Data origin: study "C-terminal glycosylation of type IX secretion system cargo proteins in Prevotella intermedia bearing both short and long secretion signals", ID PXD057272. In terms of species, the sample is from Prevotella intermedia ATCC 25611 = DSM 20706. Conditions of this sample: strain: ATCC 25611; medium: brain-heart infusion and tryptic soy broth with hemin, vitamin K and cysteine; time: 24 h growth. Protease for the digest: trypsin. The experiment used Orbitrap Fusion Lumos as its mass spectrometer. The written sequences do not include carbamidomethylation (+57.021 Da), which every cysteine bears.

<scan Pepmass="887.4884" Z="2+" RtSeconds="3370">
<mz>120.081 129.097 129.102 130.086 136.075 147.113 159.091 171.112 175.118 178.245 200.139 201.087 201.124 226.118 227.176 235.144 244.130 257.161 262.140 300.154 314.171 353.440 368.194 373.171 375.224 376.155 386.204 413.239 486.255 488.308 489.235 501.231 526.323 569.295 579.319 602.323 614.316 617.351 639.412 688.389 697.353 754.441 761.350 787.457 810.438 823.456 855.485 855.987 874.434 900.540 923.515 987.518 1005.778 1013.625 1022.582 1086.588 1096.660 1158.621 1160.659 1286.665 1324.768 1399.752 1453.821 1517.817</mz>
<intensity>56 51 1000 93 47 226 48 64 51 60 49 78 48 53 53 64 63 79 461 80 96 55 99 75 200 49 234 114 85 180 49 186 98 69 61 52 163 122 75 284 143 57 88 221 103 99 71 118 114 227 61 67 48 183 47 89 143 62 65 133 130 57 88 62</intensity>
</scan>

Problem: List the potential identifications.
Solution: GAKEDLM[Oxidation]ILVAELIDK - high, 99%

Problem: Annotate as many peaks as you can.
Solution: y1 at 147.113, y2 at 262.140, y3 at 375.224, y4 at 488.308, y5 at 617.351, y6 at 688.389, y7 at 787.457, y8 at 900.540, y9 at 1013.625, y10 at 1160.659, y13 at 1517.817, y14^2 at 823.456, b3 at 257.161, b4 at 386.204, b5 at 501.231, b6 at 614.316, b7 at 761.350, b8 at 874.434, b9 at 987.518, b10 at 1086.588, b11^2 at 579.319, b12 at 1286.665, b13 at 1399.752, y1-H2O at 129.102, y1-NH3 at 130.086, y2-H2O at 244.130, y10-CH4SO at 1096.660, y12-CH4SO at 1324.768, y13-CH4SO at 1453.821, b4-H2O at 368.194, b7-CH4SO at 697.353, b8-CH4SO at 810.438, b9-CH4SO at 923.515, b10-CH4SO at 1022.582, p-CH4SO^2 at 855.485, VA internal at 171.112, AK internal at 200.139, AE internal at 201.087, IL internal at 227.176, VAE internal at 300.154, AEL internal at 314.171, KED internal at 373.171, DLM[Oxidation] internal at 376.155, LVAE internal at 413.239, KEDL internal at 486.255, DLM[Oxidation]I internal at 489.235, p-CH4SO^2 isotope at 855.987